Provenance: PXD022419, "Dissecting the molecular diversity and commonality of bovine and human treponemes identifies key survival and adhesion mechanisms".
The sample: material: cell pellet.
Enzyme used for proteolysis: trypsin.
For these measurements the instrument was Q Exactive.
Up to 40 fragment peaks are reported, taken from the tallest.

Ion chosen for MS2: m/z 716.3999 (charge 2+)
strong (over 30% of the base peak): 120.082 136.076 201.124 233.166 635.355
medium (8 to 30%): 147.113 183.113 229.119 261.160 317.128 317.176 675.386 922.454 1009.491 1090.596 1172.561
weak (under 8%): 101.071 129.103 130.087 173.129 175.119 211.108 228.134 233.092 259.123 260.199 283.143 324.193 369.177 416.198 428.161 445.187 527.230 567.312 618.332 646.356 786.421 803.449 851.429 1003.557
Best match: EVLSTVQGMQVIK
Confidence in the match: confident, 99%
Modifications: none
Cleavages seen: 7 of 12
Neutral mass: 1430.785 Da
Order not shown by the fragments: E1-V2, T5-V6, G8-V11
Fragment ions: 147.113 is y1, 260.199 is y2, 675.386 is y6, 803.449 is y7, 1003.557 is y9, 1090.596 is y10, 229.119 is b2, 129.103 is y1-H2O, 130.087 is y1-NH3, 786.421 is y7-NH3, 211.108 is b2-H2O, 324.193 is b3-H2O, 201.124 is a2, 317.128 is QGM internal, 416.198 is VQGM internal, 445.187 is QGMQ internal, 101.071 is Q immonium
Probable second peptide in the scan: IFYSATDPSIYR [z=2] - 175.119 is y1, 261.160 is b2, 635.355 is y5, 851.429 is y7, 1009.491 is y9, 1172.561 is y10